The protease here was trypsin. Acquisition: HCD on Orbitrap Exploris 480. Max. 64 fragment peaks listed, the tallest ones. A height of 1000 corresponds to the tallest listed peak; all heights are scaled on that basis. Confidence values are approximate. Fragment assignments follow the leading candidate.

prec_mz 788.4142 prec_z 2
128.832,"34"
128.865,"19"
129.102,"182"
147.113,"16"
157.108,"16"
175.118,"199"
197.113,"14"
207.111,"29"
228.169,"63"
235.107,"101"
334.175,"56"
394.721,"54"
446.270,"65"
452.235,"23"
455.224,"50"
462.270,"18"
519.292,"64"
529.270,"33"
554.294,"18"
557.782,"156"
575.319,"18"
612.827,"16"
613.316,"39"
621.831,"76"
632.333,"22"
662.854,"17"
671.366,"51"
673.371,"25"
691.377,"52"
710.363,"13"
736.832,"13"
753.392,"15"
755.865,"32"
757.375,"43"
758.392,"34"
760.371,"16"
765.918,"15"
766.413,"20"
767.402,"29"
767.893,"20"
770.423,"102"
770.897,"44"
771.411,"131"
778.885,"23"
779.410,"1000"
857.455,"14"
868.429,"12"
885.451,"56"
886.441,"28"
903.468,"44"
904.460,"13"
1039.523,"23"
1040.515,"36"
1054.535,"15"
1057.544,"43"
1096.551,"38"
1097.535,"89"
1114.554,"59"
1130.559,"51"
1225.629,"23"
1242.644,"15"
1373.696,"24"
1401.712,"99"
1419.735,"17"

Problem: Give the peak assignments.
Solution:
- y(1) +R, 175.12
- y(4) +SAI, 446.27
- y(5) +E, 575.32
- y(7)^2 +GR, 394.72
- y(8) +N(deam), 903.47
- y(8)^2, 452.24
- y(10) +PG, 1057.54
- y(10)^2, 529.27
- y(11) +G, 1114.55
- y(11)^2, 557.78
- y(12) +K, 1242.64
- y(12)^2, 621.83
- y(13)^2 +V, 671.37
- b(2) +AY, 235.11
- b(3) +V, 334.18
- b(4) +K, 462.27
- b(5) +G, 519.29
- b(7) +PG, 673.37
- b(11), 1130.56
- b(14) +SAI, 1401.71
- y(1)-H2O, 157.11
- y(7)-H2O, 770.42
- y(7)-NH3, 771.41
- y(8)-H2O, 885.45
- y(8)-NH3, 886.44
- y(10)-H2O, 1039.52
- y(10)-NH3, 1040.52
- y(11)-H2O, 1096.55
- y(11)-NH3, 1097.54
- y(12)-NH3, 1225.63
- y(12)-H2O^2, 612.83
- y(12)-NH3^2, 613.32
- y(13)-NH3^2, 662.85
- a(2), 207.11
- prec-H2O^2, 779.41
- internal VK, 228.17

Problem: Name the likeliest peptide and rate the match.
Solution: AYVKGPGN(deam)GRESAIR, probability 99%

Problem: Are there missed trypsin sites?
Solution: Yes: after K4 and R10 (2 in all).

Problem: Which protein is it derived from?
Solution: Small ribosomal subunit protein uS11 (rpsK, Q8A4A0, Bacteroides thetaiotaomicron), residues 84 to 98; number of other genes with the same peptide: 2.

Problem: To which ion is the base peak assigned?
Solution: m/z 779.410 corresponds to prec-H2O^2, i.e. the whole peptide after loss of water.